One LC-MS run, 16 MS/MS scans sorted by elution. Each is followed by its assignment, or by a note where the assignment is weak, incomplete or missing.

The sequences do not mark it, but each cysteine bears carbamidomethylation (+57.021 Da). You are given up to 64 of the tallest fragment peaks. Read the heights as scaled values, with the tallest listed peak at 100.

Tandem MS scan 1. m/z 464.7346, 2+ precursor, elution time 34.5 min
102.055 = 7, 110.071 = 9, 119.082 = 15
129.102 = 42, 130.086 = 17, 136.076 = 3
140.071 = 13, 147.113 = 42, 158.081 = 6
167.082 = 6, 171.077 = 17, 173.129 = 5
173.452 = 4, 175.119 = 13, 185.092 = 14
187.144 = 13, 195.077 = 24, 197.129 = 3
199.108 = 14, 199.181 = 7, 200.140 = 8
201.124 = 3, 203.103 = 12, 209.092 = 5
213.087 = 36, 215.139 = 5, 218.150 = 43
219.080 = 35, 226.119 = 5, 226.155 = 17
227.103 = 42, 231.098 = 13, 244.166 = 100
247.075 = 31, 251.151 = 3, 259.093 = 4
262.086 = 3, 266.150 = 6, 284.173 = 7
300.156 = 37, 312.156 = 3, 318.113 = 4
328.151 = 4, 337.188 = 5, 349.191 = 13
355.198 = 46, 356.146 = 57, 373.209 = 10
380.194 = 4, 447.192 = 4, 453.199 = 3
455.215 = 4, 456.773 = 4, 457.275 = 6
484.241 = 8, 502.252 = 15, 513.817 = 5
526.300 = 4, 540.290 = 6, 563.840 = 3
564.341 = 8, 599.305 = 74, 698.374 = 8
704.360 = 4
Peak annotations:
244.166,y2
599.305,y5
356.146,internal PEE
355.198,y3-H2O
147.113,y1
227.103,internal PE
129.102,y1-H2O
300.156,y5++
213.087,b2-H2O
130.086,y1-NH3
226.155,y2-H2O
502.252,y4
199.108,internal PE-CO
231.098,b2
203.103,a2
373.209,y3
698.374,y6
484.241,y4-H2O
102.055,a1
209.092,internal PE-H2O
173.129,internal TV-CO
455.215,internal VPEE
259.093,internal EE
201.124,internal TV
453.199,internal PEEP
312.156,b3-H2O
197.129,internal VP
Hits:
#1 ETVPEEPK [0.99]

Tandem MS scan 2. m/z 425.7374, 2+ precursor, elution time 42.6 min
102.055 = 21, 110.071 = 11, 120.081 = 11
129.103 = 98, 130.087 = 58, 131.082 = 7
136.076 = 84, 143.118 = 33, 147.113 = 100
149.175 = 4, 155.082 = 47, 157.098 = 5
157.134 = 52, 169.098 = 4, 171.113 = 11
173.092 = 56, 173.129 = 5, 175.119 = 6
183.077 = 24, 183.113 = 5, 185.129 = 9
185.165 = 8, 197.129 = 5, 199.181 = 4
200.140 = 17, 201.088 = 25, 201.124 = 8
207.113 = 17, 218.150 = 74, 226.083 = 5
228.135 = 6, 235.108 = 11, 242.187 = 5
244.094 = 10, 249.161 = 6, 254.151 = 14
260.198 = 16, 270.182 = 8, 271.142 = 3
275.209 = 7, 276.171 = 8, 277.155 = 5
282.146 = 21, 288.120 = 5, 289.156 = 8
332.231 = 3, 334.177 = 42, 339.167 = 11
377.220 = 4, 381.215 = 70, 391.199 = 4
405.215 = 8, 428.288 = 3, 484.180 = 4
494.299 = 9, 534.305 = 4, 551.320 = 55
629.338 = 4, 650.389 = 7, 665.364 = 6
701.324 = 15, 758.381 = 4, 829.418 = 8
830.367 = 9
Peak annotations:
147.113,y1
129.103,y1-H2O
136.076,imm Y
218.150,y2
381.215,y3
130.087,y1-NH3
173.092,a2
551.320,y5
334.177,internal GIY
143.118,internal AV-CO
201.088,b2
183.077,b2-H2O
282.146,b3-H2O
102.055,a1
200.140,y2-H2O
207.113,internal YA-CO
171.113,internal AV
235.108,internal YA
339.167,b4-H2O
494.299,y4
201.124,y2-NH3
270.182,internal VGI
405.215,internal GIYA
650.389,y6
228.135,internal AVG
249.161,internal IY-CO
277.155,internal IY
157.098,internal VG
Hits:
#1 EAVGIYAK [0.99]

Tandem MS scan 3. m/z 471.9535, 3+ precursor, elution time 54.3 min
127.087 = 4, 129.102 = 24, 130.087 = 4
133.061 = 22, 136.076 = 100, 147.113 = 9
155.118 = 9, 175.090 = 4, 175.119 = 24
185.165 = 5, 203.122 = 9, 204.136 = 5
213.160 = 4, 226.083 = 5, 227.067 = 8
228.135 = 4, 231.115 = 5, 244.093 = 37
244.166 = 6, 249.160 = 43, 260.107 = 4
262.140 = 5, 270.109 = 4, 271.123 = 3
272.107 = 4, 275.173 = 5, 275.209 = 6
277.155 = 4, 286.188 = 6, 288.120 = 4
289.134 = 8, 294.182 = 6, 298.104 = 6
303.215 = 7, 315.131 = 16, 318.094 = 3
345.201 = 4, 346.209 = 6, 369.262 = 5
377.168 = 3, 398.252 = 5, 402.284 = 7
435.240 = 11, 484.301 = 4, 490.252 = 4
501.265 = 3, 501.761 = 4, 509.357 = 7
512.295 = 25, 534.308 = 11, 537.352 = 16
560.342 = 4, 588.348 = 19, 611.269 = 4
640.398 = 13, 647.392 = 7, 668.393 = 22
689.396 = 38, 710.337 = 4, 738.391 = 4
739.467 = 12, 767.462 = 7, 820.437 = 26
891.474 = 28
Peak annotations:
129.102,y1-H2O
668.393,b6
537.352,b5
640.398,a6
739.467,a7
435.240,y3
534.308,y4
147.113,y1
767.462,b7
509.357,a5
647.392,y5
275.209,y2
185.165,a2
369.262,b3
130.087,y1-NH3
213.160,b2
Hits:
#1 VIRPAMVIVCKK [0.90]

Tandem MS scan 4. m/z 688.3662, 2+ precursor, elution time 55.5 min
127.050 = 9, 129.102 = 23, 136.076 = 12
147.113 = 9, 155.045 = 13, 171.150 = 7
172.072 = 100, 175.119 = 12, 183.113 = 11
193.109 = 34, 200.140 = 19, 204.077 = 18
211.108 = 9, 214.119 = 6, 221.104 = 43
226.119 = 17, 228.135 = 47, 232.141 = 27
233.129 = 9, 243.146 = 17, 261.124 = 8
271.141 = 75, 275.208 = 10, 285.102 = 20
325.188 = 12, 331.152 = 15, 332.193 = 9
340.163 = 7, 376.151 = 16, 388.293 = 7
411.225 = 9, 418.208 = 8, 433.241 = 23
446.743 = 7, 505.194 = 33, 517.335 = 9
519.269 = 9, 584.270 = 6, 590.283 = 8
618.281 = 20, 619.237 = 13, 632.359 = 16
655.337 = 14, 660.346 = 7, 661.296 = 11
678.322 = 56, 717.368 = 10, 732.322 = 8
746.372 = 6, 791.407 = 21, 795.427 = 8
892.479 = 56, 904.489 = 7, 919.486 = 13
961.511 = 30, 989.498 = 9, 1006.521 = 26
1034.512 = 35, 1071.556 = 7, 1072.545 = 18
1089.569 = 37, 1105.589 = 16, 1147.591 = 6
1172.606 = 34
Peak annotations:
172.072,b2
271.141,b3
892.479,y7
505.194,internal PYDE
1006.521,y8
129.102,y1-H2O
618.281,internal PYDEI
243.146,a3
1105.589,y9
376.151,internal PYD
632.359,y5
155.045,b2-NH3
136.076,imm Y
275.208,y2
989.498,y8-NH3
517.335,y4
147.113,y1
795.427,y6
388.293,y3
446.743,y7++
746.372,internal PYDEIK
Hits:
#1 GNVVNPYDEIKK [0.99]
Probably mixed in: HM[+15.9949]QGLLPYGEGR (2+, m/z 687.34): y1 175.119, y2 232.141, b2 285.102, y4 418.208, y6 678.322, y7 791.407, y8 904.489, y9 961.511, y10 1089.569

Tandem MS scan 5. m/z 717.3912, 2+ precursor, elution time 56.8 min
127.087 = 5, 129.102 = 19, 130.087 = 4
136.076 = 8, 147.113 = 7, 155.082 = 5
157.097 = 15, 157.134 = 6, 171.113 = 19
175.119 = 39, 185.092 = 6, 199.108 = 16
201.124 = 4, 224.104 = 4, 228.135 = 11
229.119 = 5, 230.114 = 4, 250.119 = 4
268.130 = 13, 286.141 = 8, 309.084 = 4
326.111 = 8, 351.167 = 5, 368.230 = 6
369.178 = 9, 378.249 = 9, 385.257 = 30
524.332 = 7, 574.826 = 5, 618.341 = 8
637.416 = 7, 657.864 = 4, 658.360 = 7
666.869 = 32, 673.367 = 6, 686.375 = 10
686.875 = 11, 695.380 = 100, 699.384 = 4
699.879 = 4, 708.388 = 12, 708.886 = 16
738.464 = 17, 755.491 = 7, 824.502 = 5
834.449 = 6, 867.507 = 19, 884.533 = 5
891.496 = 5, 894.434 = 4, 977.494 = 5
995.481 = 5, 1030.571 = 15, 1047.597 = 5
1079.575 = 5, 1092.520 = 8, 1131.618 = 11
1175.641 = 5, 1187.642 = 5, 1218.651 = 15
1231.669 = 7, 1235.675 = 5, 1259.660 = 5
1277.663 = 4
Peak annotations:
175.119,y1
666.869,y11++
385.257,y3
171.113,a2
867.507,y7-NH3
738.464,y6-NH3
708.886,parent-H2O++ iso1
199.108,b2
1030.571,y8-NH3
1218.651,y10-NH3
157.097,internal PS-CO
268.130,b3-H2O
708.388,parent-H2O++
1131.618,y9-NH3
378.249,y6++
369.178,b4-H2O
618.341,y10++
286.141,b3
136.076,imm Y
658.360,y11-NH3++
524.332,y4-NH3
755.491,y6
637.416,y5-NH3
1231.669,a11
185.092,internal PS
368.230,y3-NH3
1235.675,y10
884.533,y7
1047.597,y8
574.826,y9++
1259.660,b11
657.864,y11-H2O++
Hits:
#1 TPSTYETIRPLR [0.99]

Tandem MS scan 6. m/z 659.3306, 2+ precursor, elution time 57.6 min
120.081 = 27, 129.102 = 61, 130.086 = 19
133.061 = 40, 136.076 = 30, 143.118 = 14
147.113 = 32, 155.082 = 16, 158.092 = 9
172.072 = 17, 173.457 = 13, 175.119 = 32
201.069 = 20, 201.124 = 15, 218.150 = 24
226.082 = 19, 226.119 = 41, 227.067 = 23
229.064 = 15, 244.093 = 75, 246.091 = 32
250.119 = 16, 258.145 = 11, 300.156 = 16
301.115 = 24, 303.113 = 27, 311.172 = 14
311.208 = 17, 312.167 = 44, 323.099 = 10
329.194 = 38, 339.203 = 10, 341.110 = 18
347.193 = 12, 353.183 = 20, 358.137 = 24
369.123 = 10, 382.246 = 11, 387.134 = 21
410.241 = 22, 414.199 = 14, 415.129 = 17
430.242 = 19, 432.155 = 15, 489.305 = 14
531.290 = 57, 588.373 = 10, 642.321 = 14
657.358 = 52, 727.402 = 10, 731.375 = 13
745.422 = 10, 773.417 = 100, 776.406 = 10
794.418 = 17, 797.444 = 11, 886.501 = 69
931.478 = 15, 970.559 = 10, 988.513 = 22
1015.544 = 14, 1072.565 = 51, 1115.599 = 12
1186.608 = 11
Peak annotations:
773.417,y7
886.501,y8
531.290,y5
1072.565,y10
312.167,y3-NH3
329.194,y3
175.119,y1
246.091,b2
303.113,b3
301.115,internal NGE
430.242,y4
415.129,b4-NH3
300.156,internal GEL
229.064,b2-NH3
432.155,b4
642.321,y6-H2O
1015.544,y9
414.199,internal NGEL
1186.608,y11
158.092,y1-NH3
Hits:
#1 MNGELIETTPGR [0.99]
Probably mixed in: DQNYPGAIAIHHPNVAEK (3+, m/z 658.67): y1 147.113, b2 244.093, y3 347.193, b3 358.137, y6 657.358, y7 794.418, y8 931.478, y10 1115.599

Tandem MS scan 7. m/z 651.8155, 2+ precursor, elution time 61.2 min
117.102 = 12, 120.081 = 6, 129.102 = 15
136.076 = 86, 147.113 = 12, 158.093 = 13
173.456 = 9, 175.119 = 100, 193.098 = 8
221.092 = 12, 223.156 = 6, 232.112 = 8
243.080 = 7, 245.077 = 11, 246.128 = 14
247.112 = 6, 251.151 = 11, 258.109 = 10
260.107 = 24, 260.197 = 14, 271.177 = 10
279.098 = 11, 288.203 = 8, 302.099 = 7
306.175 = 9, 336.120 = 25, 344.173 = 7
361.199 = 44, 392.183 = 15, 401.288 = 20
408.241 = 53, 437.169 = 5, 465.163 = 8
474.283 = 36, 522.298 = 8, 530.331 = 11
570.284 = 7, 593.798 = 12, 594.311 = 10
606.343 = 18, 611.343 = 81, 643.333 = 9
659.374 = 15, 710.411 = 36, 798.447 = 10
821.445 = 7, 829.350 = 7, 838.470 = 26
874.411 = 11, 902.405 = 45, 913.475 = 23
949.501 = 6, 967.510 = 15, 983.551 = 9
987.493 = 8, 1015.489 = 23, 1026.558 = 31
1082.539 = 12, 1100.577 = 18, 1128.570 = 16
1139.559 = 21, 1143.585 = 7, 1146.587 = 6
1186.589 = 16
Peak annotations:
175.119,y1
136.076,imm Y
611.343,y4
361.199,y2
474.283,y3
710.411,y5
838.470,y6
336.120,b3
1139.559,y9
967.510,y7
158.093,y1-NH3
221.092,b2
1082.539,y8
245.077,internal DE
251.151,internal HI
258.109,internal EQ
594.311,y4-NH3
465.163,b4
193.098,a2
821.445,y6-NH3
344.173,y2-NH3
570.284,y9++
302.099,internal GDE
829.350,b7
223.156,internal HI-CO
949.501,y7-H2O
437.169,a4
Hits:
#1 YGDEQVHIWR [0.99]

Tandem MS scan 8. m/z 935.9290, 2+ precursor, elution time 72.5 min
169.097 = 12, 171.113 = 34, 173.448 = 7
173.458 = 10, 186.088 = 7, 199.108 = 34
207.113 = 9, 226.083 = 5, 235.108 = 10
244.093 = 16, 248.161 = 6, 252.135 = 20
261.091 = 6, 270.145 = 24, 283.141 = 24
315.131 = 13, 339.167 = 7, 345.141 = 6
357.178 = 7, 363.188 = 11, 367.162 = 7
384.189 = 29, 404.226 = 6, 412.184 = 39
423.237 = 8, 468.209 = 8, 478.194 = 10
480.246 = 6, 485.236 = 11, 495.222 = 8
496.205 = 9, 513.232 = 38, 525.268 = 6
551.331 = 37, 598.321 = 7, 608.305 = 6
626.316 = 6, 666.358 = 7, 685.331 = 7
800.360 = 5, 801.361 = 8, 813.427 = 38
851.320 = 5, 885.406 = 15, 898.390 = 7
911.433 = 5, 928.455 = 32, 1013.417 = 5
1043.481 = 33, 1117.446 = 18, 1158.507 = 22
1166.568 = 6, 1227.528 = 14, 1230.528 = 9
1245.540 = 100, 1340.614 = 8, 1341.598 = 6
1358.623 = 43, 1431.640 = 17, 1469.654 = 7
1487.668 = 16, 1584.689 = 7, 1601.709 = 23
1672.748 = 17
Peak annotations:
1245.540,y10
1358.623,y11
412.184,internal PANE
513.232,b5
813.427,y6
551.331,y4
171.113,a2
199.108,b2
1043.481,y8
928.455,y7
384.189,b4
283.141,internal PAN
270.145,b3
1601.709,y13
1158.507,y9
252.135,b3-H2O
1672.748,y14
244.093,internal NE
1487.668,y12
885.406,y15++
1227.528,y10-H2O
315.131,internal ANE
169.097,internal PA
485.236,a5
496.205,b5-NH3
495.222,b5-H2O
1340.614,y11-H2O
801.361,y13++
186.088,internal AN
666.358,y5
598.321,a6
339.167,internal NEI-H2O
1469.654,y12-H2O
357.178,internal NEI
367.162,b4-NH3
1584.689,y13-NH3
525.268,internal PANEI
1341.598,y11-NH3
608.305,b6-H2O
626.316,b6
248.161,y2
226.083,internal NE-H2O
911.433,y7-NH3
Hits:
#1 TPANEISDDDFDRFTK [0.99]

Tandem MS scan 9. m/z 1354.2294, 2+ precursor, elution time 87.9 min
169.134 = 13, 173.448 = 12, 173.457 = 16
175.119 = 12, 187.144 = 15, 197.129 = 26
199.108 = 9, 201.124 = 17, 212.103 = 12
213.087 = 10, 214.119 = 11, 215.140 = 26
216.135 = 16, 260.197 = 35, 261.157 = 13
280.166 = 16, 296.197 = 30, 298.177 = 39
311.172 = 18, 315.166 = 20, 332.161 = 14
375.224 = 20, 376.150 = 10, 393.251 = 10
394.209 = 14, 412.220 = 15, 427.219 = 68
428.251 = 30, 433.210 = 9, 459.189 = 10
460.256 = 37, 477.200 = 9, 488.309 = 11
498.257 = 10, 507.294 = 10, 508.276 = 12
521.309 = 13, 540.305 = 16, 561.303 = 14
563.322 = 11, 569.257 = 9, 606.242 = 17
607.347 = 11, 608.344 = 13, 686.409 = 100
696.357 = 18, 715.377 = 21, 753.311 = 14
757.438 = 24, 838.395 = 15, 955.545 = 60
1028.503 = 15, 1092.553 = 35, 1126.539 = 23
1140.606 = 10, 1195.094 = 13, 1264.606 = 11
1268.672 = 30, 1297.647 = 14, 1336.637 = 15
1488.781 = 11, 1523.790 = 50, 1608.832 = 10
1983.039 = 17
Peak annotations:
686.409,y6
427.219,internal PTID
955.545,y9
1523.790,y15
298.177,internal PVT
460.256,internal PFSK
260.197,y2
428.251,b4
1268.672,y12
296.197,b3-H2O
215.140,b2
197.129,b2-H2O
757.438,y7
315.166,internal TVN
375.224,y3
311.172,internal VNP
201.124,internal TV
1983.039,y19
540.305,internal PTIDI
216.135,internal SK
280.166,internal PVT-H2O
187.144,a2
412.220,internal TVNP
332.161,internal PFS
212.103,internal NP
508.276,b5-NH3
214.119,internal VN
607.347,b6-NH3
488.309,y4
507.294,b5-H2O
1140.606,y22++
199.108,internal TP
433.210,internal TPFS
569.257,internal PSAPSE
Hits:
#1 ITVNPVTPFSKPSAPSEPTAPTIDIK [0.90]

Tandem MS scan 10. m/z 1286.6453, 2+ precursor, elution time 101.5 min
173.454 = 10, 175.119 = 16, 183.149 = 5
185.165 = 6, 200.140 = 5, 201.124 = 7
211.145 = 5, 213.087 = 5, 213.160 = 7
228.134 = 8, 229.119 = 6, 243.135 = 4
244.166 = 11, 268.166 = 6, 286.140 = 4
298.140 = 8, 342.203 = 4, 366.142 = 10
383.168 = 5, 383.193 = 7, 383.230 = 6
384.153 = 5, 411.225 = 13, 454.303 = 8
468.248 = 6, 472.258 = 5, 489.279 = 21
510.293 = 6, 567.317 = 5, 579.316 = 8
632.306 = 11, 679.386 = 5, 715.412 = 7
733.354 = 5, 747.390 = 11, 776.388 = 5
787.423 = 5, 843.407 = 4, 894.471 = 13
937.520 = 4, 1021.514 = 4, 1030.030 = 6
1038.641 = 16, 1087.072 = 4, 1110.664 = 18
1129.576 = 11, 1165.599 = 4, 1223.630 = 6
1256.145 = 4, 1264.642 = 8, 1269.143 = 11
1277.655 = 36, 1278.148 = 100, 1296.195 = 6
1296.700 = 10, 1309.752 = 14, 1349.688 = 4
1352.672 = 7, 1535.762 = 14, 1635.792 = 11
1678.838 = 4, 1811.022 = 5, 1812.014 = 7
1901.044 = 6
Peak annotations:
1278.148,parent-NH3++
1277.655,parent-H2O++
489.279,y5
175.119,y1
894.471,y8
1635.792,y15
228.134,internal GVA
201.124,internal TV
1352.672,y12
1030.030,y19++
268.166,internal IPG
229.119,internal VE
1223.630,y11
211.145,internal IP
183.149,internal IP-CO
384.153,b5-NH3
383.168,b5-H2O
1165.599,y22++
243.135,internal LE
1021.514,y19-NH3++
1678.838,b17
937.520,b10
286.140,internal EGV
1349.688,b14
Hits:
#1 QGGGTIPGIRPGEETVEYLEGVASR [0.90]

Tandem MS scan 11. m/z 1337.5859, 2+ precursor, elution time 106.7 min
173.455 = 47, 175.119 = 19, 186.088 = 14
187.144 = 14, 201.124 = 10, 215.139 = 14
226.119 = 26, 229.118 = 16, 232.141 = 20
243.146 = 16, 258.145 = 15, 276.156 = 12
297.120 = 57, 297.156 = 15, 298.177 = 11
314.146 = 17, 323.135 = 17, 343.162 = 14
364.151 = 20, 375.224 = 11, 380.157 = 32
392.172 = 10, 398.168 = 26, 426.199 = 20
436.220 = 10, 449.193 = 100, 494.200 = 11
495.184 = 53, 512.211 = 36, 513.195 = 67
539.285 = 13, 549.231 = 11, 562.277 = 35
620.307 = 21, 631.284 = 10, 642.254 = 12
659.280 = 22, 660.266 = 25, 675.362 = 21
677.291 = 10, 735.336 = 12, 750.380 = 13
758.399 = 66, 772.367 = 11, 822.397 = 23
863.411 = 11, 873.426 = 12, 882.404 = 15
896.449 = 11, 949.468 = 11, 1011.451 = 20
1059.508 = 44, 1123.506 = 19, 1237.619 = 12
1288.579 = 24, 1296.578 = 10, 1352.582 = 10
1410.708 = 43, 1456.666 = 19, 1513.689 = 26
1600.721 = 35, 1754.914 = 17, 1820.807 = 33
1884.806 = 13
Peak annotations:
449.193,y4
513.195,b5-NH3
758.399,y7-CH4SO
297.120,b3-NH3
1059.508,y9-CH4SO
512.211,b5-H2O
562.277,y5
1600.721,y16-CH4SO
1820.807,y18-CH4SO
398.168,b4-NH3
226.119,internal GPA
1513.689,y15-CH4SO
660.266,b6-NH3
1288.579,y12-CH4SO
822.397,y7
659.280,b6-H2O
675.362,y6
364.151,internal TDF
232.141,y2
1456.666,y14-CH4SO
1123.506,y9
175.119,y1
314.146,b3
186.088,b2
1884.806,y18
873.426,y8-CH4SO
772.367,b7-H2O
677.291,b6
392.172,y3
1352.582,y12
Hits:
#1 QGQTDFIGYSGPAGGDWDM[+15.9949]LIGCGR [0.99]
Probably mixed in: LDNKPAQEIQNNALIEFDNMVEK (2+, m/z 1337.17): b2 229.118, y2 276.156, b3 343.162, y3 375.224, y5 620.307, y6 735.336, y7 882.404, b8 896.449, y8 1011.451, y10 1237.619

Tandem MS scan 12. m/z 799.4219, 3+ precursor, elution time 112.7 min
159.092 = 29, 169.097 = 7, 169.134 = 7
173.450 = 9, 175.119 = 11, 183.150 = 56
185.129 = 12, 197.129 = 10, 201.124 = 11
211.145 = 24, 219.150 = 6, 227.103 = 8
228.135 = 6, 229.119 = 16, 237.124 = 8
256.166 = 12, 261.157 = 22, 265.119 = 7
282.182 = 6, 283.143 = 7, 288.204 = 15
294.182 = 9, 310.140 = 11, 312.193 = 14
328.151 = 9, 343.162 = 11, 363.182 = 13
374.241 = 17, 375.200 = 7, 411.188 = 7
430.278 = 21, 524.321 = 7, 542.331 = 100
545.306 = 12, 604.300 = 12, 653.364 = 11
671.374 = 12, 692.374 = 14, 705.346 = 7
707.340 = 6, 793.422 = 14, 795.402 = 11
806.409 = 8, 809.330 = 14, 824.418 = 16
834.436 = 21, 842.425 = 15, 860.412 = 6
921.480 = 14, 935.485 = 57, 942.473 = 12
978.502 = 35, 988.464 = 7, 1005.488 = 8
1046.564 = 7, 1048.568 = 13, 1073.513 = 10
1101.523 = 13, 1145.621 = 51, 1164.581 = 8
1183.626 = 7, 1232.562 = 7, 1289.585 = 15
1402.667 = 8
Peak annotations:
542.331,y6
935.485,y9
1145.621,y11
261.157,y3
834.436,y8
374.241,y4
824.418,b8-H2O
842.425,b8
312.193,internal PIT
793.422,parent-H2O+++
1048.568,y10
671.374,y7
604.300,internal PITYE
653.364,y7-H2O
310.140,internal PET-H2O
328.151,internal PET
294.182,internal PIT-H2O
1005.488,b9
169.097,b2-H2O
705.346,internal PETTLY
988.464,b9-NH3
283.143,b3-H2O
228.135,internal LGG
282.182,internal PAL
Hits:
#1 VSNPETTLYFVPITYEPALGGK [0.90]

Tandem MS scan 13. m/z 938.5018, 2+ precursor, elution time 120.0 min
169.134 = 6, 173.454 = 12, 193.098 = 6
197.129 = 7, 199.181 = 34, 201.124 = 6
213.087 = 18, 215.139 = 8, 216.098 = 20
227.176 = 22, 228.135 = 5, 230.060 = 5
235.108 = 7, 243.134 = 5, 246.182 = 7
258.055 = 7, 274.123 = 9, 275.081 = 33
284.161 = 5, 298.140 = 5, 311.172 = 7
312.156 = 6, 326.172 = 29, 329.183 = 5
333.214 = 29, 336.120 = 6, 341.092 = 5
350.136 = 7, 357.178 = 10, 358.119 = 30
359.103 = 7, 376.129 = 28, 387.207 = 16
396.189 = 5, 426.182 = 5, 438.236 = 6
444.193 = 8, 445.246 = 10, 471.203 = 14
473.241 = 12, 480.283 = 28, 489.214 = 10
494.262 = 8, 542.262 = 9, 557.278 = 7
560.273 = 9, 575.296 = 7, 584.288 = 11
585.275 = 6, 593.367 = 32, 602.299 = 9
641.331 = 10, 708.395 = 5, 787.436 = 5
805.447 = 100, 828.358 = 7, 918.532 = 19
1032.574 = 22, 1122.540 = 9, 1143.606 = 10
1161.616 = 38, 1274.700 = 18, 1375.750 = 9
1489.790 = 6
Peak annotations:
805.447,y7
1161.616,y10
199.181,a2
275.081,internal CN
593.367,y5
358.119,internal CNT-H2O
333.214,y3
326.172,internal LPD
376.129,internal CNT
480.283,y4
227.176,b2
1032.574,y9
216.098,internal NT
918.532,y8
1274.700,y11
213.087,internal PD
387.207,b3
473.241,internal PDLF
584.288,b5-H2O
1143.606,y10-H2O
489.214,internal LCNT
357.178,internal IEN
602.299,b5
274.123,internal LC
1375.750,y12
560.273,internal PDLFS
215.139,internal TI
311.172,internal NTI-H2O
197.129,internal TI-H2O
235.108,internal FS
246.182,y2
585.275,b5-NH3
1489.790,y13
329.183,internal NTI
243.134,internal IE
708.395,y6
787.436,y7-H2O
228.135,internal NL
Hits:
#1 LLCNTIENLPDLFSVK [0.99]

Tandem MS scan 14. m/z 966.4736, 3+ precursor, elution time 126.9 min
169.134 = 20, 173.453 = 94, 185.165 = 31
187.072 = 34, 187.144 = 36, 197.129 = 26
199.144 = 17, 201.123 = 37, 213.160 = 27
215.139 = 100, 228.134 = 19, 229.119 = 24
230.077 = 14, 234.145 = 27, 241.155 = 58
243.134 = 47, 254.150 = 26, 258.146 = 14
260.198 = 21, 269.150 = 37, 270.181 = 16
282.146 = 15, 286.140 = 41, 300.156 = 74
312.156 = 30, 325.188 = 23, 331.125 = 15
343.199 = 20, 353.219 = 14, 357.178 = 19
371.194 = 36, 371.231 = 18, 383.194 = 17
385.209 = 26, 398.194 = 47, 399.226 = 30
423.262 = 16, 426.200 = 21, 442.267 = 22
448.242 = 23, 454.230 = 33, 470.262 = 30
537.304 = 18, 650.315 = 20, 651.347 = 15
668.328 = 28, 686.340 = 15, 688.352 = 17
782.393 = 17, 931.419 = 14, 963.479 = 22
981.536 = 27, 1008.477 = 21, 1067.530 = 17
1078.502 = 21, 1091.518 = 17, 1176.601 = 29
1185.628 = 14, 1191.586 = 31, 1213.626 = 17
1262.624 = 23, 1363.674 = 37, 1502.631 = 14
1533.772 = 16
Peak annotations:
215.139,a2
243.134,b2
286.140,internal VGE
399.226,internal IVGE
668.328,b6-H2O
385.209,internal VGEV
260.198,y2
1008.477,y8
537.304,y4
371.231,internal TIVG
782.393,b7-NH3
1067.530,b10-NH3
1091.518,y9-CH4SO
270.181,internal IVG
423.262,y3
686.340,b6
651.347,y5
331.125,internal DNT
1502.631,y12
Hits:
#1 ELIDNTIVGEVVITDMM[+15.9949]NNENNYLK [0.50]
#2 ELIDNTIVGEVVITDM[+15.9949]MNNENNYLK [0.40]

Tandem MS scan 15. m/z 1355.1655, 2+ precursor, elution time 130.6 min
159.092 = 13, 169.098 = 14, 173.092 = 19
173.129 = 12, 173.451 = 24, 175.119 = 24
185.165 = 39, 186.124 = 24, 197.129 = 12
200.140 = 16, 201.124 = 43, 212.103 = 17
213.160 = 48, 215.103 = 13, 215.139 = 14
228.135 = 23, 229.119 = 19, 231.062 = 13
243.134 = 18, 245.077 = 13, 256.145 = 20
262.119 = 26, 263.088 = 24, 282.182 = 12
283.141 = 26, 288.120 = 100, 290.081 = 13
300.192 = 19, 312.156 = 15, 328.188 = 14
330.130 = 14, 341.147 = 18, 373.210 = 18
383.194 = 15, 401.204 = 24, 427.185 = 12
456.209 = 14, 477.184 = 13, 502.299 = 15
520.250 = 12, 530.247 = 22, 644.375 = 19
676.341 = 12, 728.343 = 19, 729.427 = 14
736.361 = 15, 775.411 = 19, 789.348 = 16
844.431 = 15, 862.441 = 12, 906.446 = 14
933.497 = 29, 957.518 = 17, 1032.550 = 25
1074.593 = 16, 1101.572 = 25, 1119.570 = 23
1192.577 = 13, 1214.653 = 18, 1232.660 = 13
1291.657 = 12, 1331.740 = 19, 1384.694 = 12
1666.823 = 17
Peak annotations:
288.120,b3
401.204,b4
263.088,y2
530.247,b5
173.092,b2
373.210,a4
789.348,b7
383.194,b4-H2O
477.184,y4
245.077,y2-H2O
Hits:
#1 TADIECVGTVGVHGPIDVSIVIVDDE [0.90]

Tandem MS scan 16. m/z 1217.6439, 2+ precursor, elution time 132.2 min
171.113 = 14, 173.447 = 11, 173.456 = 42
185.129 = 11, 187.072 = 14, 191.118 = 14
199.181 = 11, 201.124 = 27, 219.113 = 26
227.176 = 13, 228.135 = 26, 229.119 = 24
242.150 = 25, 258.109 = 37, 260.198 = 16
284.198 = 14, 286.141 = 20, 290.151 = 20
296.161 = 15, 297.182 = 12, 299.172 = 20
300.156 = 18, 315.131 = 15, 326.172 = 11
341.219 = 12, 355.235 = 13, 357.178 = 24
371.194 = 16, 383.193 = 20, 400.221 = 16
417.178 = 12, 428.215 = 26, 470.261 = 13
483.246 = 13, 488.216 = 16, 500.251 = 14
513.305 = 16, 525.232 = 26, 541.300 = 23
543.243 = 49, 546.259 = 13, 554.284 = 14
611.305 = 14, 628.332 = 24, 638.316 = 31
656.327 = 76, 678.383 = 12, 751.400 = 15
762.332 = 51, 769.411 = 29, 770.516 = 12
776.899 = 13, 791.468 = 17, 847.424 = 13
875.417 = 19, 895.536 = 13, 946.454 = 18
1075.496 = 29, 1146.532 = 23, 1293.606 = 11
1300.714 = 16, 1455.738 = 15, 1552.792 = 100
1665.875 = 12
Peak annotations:
1552.792,y14
656.327,b7
543.243,b6
258.109,internal GEA
638.316,b7-H2O
769.411,b8
201.124,a2
525.232,b6-H2O
242.150,internal AGL
229.119,b2
628.332,a7
383.193,internal PPTS
286.141,b3
300.156,internal IGE
791.468,y7
260.198,y2
371.194,internal IGEA
1455.738,y13
296.161,internal PPT
751.400,b8-H2O
315.131,internal GEAG
284.198,internal GLI
355.235,internal AGLI
546.259,internal PPTSY
776.899,y14++
678.383,y6
1665.875,y15
Hits:
#1 DIGEAGLIIPPTSYTDLAEAFLK [0.90]

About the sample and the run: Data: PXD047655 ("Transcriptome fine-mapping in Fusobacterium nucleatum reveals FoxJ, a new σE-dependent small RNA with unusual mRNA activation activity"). Organism: Fusobacterium nucleatum subsp. nucleatum ATCC 23726. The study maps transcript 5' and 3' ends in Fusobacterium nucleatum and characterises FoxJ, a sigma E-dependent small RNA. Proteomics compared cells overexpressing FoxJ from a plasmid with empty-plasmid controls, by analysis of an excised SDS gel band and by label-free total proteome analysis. Experimental condition: strain: ATCC 23726; material: cells; genome: NZ_CP028109.1. Enzyme used for proteolysis: trypsin. These are HCD spectra acquired on Orbitrap Fusion.